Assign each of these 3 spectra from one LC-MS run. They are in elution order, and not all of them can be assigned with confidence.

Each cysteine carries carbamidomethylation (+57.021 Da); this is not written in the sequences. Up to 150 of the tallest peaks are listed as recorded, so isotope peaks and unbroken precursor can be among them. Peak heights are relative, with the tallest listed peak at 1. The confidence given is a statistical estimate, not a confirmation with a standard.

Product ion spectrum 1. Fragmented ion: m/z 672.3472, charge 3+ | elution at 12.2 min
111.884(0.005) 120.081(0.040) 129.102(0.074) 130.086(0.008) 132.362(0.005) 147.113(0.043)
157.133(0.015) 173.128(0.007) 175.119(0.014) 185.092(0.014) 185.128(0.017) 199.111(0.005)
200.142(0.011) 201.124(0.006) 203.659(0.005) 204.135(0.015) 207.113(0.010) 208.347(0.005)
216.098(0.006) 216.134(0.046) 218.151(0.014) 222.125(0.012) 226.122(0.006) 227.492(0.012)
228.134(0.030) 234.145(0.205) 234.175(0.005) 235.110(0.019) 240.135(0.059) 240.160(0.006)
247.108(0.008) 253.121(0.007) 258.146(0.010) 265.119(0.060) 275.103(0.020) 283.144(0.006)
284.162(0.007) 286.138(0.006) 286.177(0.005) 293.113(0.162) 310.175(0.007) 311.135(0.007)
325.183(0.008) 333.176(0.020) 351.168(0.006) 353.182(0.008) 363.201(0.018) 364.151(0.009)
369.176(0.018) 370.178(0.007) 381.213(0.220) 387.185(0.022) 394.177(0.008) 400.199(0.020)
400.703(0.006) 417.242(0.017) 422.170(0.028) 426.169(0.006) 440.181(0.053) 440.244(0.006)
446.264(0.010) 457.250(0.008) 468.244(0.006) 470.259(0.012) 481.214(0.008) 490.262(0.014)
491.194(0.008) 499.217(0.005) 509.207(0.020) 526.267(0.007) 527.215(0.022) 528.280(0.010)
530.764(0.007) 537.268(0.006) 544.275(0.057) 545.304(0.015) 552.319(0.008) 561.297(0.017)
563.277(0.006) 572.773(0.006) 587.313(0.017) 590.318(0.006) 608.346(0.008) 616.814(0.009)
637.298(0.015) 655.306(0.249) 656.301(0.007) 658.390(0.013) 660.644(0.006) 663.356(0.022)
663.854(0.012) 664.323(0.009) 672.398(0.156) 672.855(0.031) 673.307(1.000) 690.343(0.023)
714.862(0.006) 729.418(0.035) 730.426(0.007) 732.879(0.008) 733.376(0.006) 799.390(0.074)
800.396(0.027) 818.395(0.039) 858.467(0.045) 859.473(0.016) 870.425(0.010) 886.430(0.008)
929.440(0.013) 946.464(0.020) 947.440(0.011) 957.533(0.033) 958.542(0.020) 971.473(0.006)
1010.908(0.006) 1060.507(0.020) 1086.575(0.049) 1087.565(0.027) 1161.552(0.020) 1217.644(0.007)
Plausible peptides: none found

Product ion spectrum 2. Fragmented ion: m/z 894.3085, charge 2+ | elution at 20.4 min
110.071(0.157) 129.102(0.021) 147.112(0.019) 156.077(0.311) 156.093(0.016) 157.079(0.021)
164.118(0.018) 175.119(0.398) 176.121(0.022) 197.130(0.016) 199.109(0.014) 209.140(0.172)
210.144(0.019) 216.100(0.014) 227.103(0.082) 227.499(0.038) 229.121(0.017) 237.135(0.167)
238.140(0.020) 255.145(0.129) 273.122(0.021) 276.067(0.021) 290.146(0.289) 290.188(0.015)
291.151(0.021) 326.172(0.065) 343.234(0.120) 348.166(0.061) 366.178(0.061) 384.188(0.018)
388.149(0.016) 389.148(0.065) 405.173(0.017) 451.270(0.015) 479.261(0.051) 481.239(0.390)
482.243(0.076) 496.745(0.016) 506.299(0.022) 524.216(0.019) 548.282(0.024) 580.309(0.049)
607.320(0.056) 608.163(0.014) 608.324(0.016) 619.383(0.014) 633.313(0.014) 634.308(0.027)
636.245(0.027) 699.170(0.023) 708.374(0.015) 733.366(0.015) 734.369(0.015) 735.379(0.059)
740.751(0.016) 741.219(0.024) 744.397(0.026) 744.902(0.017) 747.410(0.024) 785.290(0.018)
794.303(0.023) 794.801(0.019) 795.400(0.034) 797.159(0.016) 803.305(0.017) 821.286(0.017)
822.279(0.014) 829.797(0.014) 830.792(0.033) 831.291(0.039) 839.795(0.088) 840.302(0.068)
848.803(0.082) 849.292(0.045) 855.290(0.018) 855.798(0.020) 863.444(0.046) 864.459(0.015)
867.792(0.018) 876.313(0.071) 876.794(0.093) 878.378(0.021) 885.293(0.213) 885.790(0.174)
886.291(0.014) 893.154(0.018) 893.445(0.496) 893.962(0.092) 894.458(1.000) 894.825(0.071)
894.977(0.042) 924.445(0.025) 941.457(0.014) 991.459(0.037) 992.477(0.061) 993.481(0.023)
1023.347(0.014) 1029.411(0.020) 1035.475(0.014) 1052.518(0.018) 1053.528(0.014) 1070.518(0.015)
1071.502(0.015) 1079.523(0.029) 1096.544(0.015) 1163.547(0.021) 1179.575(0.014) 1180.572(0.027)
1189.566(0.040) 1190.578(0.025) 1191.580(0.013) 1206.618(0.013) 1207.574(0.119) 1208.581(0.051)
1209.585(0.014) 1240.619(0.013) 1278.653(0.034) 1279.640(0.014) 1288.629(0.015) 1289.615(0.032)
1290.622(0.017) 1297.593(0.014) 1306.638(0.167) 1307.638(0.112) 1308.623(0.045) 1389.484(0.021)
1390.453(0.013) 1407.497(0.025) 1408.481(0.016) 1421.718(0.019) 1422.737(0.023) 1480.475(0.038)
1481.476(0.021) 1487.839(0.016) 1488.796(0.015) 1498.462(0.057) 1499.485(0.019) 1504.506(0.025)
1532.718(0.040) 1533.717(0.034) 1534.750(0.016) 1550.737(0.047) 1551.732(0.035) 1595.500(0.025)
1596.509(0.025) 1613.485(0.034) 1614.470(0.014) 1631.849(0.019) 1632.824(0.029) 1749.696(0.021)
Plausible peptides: none found

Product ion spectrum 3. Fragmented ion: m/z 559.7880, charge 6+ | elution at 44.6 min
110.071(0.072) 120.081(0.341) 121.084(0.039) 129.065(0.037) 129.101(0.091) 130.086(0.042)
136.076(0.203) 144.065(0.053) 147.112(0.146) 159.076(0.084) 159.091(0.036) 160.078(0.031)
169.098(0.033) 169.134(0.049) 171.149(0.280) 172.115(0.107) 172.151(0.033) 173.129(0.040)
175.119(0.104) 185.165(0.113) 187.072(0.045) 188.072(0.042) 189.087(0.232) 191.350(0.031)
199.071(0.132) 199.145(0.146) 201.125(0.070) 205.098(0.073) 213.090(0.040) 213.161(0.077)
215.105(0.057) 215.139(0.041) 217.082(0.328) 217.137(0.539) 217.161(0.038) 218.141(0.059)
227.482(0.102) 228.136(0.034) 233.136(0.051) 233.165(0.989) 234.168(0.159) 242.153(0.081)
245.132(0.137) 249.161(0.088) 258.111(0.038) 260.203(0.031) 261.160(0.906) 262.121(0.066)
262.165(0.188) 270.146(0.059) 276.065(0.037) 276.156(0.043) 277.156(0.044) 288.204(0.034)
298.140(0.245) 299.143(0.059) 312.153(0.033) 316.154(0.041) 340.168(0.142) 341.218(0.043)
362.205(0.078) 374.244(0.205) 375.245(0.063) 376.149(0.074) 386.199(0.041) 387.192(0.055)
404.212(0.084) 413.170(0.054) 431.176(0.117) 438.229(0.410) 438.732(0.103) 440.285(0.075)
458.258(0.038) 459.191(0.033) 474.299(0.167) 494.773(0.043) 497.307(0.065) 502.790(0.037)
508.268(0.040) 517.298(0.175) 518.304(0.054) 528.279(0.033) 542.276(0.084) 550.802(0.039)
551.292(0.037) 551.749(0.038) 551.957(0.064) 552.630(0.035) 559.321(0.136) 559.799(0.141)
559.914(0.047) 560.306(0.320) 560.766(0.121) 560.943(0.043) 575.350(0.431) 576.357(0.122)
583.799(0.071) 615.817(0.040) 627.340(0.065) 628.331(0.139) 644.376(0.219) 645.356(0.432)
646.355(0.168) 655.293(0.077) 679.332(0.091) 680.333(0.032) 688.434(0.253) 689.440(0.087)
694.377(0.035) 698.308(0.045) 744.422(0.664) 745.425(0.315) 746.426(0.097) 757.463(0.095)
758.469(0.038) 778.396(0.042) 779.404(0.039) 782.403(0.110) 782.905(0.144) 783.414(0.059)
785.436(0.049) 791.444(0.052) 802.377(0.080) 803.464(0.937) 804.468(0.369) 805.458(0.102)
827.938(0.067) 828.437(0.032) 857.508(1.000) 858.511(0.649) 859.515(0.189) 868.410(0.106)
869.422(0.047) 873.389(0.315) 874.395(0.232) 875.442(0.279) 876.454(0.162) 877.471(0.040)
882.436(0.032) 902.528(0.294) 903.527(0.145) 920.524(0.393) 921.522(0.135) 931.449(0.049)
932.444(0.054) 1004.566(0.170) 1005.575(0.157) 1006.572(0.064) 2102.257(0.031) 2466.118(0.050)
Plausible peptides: unknown
Part of the spectrum fits: LFLVQLQEK [z=2] - y1 147.112; b2 261.160; y2 276.156; b3 374.244; y3 404.212; y4 517.298; y5 645.356; y6 744.422; y7 857.508

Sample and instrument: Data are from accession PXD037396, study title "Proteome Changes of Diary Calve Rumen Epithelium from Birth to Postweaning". The biological material was derived from Bos taurus. The sample: strain: Holstein; material: rumen epithelium. The enzyme used for digestion was trypsin. Mass spectrometer: Q Exactive HF. Fragmentation method: HCD.